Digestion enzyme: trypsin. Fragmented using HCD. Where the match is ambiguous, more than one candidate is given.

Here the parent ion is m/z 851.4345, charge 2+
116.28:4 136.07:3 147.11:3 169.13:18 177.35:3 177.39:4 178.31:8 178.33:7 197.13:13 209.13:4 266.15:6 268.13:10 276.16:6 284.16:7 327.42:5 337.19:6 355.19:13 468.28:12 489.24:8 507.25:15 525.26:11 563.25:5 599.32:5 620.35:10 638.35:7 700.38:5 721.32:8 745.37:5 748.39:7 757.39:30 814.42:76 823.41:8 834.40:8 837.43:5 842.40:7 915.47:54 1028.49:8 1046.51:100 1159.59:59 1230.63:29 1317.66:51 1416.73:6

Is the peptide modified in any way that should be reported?
No, none to report.

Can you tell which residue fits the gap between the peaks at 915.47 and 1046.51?
The separation is 131.04, consistent with methionine (M) at residue mass 131.04.

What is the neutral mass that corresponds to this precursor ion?
1700.854 Da, i.e. (m/z − 1.00728) × 2.

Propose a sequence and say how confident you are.
STPVSAIMTPNPMVTR
Posterior probability: 99%

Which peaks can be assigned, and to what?
int PV-CO 169.13; int PV 197.13; int PVS-H2O 266.15; b3-H2O 268.13; y2 276.16; int PVS 284.16; int PVSA 355.19; int PVSAI 468.28; y4-NH3 489.24; b6-H2O 525.26; int PVSAIM 599.32; b7-H2O 638.35; y14-H2O²⁺ 748.39; y14²⁺ 757.39; y7 814.42; y8 915.47; y9-H2O 1028.49; y9 1046.51; y10 1159.59; y11 1230.63; y12 1317.66; y13 1416.73

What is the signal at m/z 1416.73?
The ion y13 gives the peak at m/z 1416.73; it corresponds to the last 13 residues (VSAIMTPNPMVTR), charge 1+.

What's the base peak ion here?
For m/z 1046.51, the assignment is y9: the last 9 residues (MTPNPMVTR), charge 1+.

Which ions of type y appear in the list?
y2, y7, y8, y9, y10, y11, y12, y13 and y14.

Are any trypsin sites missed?
Missed sites: 0.